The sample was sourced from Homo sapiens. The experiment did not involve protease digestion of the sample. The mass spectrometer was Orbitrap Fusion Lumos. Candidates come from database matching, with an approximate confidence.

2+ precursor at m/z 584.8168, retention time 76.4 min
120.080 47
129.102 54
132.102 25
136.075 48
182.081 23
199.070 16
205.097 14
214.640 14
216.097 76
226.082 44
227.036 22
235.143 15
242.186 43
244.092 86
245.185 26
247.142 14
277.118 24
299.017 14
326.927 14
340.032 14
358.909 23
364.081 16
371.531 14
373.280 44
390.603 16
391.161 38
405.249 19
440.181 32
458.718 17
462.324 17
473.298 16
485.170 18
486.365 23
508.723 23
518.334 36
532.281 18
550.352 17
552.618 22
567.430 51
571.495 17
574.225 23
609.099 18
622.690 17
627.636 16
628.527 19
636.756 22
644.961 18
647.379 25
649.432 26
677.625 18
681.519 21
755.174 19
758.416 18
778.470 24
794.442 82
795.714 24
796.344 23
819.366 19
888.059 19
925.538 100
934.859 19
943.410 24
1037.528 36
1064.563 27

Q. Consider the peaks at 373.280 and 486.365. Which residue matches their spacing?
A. Taking the difference yields 113.085, in agreement with leucine or isoleucine (L/I), residue mass 113.084.

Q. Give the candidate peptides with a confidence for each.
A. NEFEYLKLL 99%

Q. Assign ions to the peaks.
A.
mz,ion
120.080,Imm-F
132.102,y1
136.075,Imm-Y
216.097,a2
226.082,b2-18
244.092,b2
245.185,y2
373.280,y3
391.161,b3
405.249,internal-YLK
440.181,internal-FEY
486.365,y4
518.334,internal-YLKL
649.432,y5
778.470,y6
796.344,b6
925.538,y7
1037.528,b8

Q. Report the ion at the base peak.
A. That's y7 at m/z 925.538, in other words the last 7 residues (FEYLKLL), charge 1+.

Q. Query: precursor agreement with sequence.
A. Referenced to the computed m/z of 584.8161, the error is +1.3 ppm.

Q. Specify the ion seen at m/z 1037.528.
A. The annotation at m/z 1037.528 is b8, which stands for the first 8 residues (NEFEYLKL), charge 1+.